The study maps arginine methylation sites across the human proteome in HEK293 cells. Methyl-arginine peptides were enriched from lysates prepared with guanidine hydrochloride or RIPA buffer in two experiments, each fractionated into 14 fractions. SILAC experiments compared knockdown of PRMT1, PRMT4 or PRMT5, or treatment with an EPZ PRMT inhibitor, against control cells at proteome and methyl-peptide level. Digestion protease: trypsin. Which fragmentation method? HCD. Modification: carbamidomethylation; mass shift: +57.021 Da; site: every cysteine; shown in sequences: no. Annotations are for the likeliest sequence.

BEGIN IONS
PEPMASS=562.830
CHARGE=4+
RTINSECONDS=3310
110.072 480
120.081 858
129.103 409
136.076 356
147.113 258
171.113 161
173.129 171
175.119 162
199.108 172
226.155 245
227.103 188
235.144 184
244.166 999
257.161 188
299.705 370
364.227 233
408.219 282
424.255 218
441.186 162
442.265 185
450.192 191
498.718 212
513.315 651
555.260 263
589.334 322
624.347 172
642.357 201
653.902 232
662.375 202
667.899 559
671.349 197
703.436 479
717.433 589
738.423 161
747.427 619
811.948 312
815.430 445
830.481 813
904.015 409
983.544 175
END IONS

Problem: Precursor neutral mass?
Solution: In daltons, 2247.291, from (m/z − 1.00728) × 4.

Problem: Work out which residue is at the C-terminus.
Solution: Lysine [K].

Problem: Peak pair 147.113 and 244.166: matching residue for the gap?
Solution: The residue mass of proline (P) is 97.053, which matches the gap of 97.053.

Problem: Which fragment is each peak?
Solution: 244.166 y2, 120.081 immonium F, 830.481 b15++, 513.315 b4, 747.427 y14++, 717.433 b13++, 667.899 b12++, 815.430 y7, 129.103 y1-H2O, 904.015 b16++, 589.334 y5, 811.948 y15++, 408.219 y7++, 147.113 y1, 226.155 y2-H2O, 424.255 y4-H2O, 662.375 y12++, 257.161 b4++, 227.103 PE internal, 442.265 y4, 199.108 PT internal, 171.113 GI internal

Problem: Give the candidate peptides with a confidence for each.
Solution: RKLDLEGIGRPVVPEFPTPK - 0.99

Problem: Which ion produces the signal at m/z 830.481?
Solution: m/z 830.481 is b15++: the first 15 residues (RKLDLEGIGRPVVPE), charge 2+.

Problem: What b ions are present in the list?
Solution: b4, b12, b13, b15 and b16.

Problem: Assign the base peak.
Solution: Ion: y2. m/z: 244.166. Corresponds to the last 2 residues (PK), charge 1+.

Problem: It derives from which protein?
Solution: Transcription factor E2F2 (E2F2, Q14209), residues 87 to 106.